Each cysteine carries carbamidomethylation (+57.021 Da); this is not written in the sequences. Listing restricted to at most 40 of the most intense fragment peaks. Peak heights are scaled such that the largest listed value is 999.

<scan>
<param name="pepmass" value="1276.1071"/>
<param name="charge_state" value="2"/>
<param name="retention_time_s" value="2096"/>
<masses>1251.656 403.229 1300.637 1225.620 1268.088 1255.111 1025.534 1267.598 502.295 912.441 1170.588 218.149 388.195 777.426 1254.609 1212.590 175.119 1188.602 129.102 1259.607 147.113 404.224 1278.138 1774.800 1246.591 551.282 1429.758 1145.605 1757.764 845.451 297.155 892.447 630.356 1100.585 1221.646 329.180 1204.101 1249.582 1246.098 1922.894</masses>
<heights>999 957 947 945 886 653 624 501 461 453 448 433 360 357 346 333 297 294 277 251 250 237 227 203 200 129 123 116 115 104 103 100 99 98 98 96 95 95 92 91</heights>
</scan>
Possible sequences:
1) [+43.0058]-TSRPENAIIYNNNEDFQVGQAK (near certain, 99%)
Modified residues: carbamylation on the N-terminus
Molecular formula: C108H167N33O39
Error: -4.0 ppm
Backbone bonds with an ion: 13 of 21
Source protein: Transketolase (TKT, P29401)
Organism: Homo sapiens
Precursor neutral mass: 2550.200 Da
Residues whose order the peaks leave open: S2-R3, P4-I8, N12-E14, G19-Q20
Marked peaks: 147.113 is y1; 218.149 is y2; 403.229 is y4; 502.295 is y5; 630.356 is y6; 777.426 is y7; 892.447 is y8; 1249.582 is y11; 1204.101 is y21 2+; 388.195 is b3; 912.441 is b8; 1025.534 is b9; 1188.602 is b10; 1774.800 is b15; 129.102 is y1-H2O; 329.180 is y3-NH3; 1170.588 is b10-H2O; 1757.764 is b15-NH3; 1267.598 is precursor-NH3 2+

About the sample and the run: Sample: Homo sapiens. These are HCD spectra.